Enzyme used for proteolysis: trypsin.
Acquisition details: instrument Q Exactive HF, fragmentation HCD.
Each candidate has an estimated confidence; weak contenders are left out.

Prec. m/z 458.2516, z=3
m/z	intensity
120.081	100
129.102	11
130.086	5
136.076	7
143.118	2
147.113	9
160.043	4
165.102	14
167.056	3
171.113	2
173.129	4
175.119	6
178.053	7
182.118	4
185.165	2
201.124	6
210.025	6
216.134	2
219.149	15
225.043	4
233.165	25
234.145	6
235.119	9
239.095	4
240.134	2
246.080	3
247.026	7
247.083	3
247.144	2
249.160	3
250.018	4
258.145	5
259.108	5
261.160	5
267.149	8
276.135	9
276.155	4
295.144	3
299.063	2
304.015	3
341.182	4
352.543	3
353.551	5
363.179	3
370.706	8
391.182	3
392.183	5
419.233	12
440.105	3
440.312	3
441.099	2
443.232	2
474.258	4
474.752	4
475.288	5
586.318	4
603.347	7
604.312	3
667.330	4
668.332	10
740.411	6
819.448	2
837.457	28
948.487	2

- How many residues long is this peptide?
  Peptide length = 12 residues.

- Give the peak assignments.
  y1 +K	147.11
y2 +S	234.15
y5 +AGL	475.29
y6 +Q	603.35
y7 +H	740.41
y7++	370.71
y8 +P	837.46
y8++	419.23
b2 +LF	261.16
y1-H2O	129.10
y1-NH3	130.09
y2-H2O	216.13
y6-NH3	586.32
y8-H2O	819.45
y9-NH3	948.49
y9-H2O++	474.26
y9-NH3++	474.75
a2	233.17
GL-CO internal	143.12
GL internal	171.11
LS-CO internal	173.13
LS internal	201.12
PH internal	235.12
GLS-H2O internal	240.13
GLS internal	258.15
FF-CO internal	267.15
FQ internal	276.14
FF internal	295.14
QPH internal	363.18
Imm-F	120.08

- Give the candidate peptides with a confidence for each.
  1. LFFQPHQAGLSK | 99%

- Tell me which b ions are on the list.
  b2.